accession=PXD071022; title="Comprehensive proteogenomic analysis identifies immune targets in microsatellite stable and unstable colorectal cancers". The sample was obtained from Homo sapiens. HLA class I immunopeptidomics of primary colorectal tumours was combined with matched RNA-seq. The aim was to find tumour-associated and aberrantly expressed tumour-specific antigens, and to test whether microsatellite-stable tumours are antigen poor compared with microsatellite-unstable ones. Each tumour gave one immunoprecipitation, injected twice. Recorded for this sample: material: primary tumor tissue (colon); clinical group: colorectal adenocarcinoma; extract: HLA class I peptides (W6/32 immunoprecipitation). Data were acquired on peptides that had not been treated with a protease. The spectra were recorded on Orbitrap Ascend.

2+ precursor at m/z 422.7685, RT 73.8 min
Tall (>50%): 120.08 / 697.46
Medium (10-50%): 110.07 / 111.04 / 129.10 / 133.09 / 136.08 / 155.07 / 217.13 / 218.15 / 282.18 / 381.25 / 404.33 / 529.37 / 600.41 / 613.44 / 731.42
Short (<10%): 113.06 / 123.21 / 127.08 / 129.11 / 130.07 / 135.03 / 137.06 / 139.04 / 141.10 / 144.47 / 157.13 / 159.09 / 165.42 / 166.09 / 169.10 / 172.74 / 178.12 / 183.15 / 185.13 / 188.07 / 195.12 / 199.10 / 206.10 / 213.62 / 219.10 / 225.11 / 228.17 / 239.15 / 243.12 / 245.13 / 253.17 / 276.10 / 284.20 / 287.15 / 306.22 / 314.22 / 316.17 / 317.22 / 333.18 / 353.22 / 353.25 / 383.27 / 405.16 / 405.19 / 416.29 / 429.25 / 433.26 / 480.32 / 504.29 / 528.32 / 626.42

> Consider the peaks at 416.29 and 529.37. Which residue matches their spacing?
The distance between the peaks is 113.08, which fits the residue mass of leucine or isoleucine (L/I), 113.08.

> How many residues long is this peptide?
Residues: 8.

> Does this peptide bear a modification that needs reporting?
No modifications to list.

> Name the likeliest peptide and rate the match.
FPALVVKA
Confidence: 99%

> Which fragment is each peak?
218.15 y2 +KA, 317.22 y3 +V, 416.29 y4 +V, 529.37 y5 +L, 600.41 y6 +A, 697.46 y7 +P, 245.13 b2 +FP, 316.17 b3 +A, 429.25 b4 +L, 528.32 b5 +V, 217.13 a2, 282.18 int(PAL), 284.20 int(ALV), 381.25 int(PALV), 383.27 int(ALVV), 480.32 int(PALVV), 120.08 imm(F)

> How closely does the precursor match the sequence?
Using the theoretical m/z of 422.7682, one obtains an error of +0.7 ppm.

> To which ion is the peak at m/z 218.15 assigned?
Ion: y2. m/z: 218.15. Corresponds to the last 2 residues (KA), charge 1+.

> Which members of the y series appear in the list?
y2, y3, y4, y5, y6 and y7.